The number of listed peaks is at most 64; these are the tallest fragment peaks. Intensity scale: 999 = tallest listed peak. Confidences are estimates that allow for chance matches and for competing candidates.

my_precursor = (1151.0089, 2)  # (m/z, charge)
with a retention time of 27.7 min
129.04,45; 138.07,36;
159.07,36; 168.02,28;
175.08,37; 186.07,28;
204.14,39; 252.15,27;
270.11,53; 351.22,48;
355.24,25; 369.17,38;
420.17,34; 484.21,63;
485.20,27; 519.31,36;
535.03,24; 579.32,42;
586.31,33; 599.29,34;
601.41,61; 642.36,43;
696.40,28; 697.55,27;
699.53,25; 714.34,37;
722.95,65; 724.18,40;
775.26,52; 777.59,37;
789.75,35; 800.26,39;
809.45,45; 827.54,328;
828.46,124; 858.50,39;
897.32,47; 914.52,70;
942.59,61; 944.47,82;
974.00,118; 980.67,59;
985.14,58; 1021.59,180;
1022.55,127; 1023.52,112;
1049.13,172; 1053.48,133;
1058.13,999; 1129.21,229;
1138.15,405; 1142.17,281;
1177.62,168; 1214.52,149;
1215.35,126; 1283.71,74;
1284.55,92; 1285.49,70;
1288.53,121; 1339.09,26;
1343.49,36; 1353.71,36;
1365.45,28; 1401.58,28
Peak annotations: 601.41 = y5; 827.54 = y7 +PE; 942.59 = y8 +D; 586.31 = y10^2 +DN; 1401.58 = y12 +DD; 974.00 = y17^2; 1058.13 = y19^2 +PA; 355.24 = b4; 809.45 = y7-H2O; 1049.13 = y19-H2O^2; 159.07 = a2; 642.36 = a7; 1142.17 = precursor-H2O^2; 828.46 = y7+i
Likeliest peptide: SVPATVDDDDDDNDPENRIAK (90%)
Share of listed intensity explained: 40%
Precursor neutral mass: 2300.003 Da

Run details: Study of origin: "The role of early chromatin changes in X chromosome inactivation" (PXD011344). Source organism: Mus musculus. Recorded for this sample: strain: TX1072 female embryonic stem cell line or derived clone; material: embryonic stem cell nuclear extract; extract: anti-FLAG immunoprecipitation, on-bead digest. Digestion: trypsin. Mass spectrometer Orbitrap Fusion, fragmentation HCD. Fragment masses are of low resolution, good to about 0.5 m/z.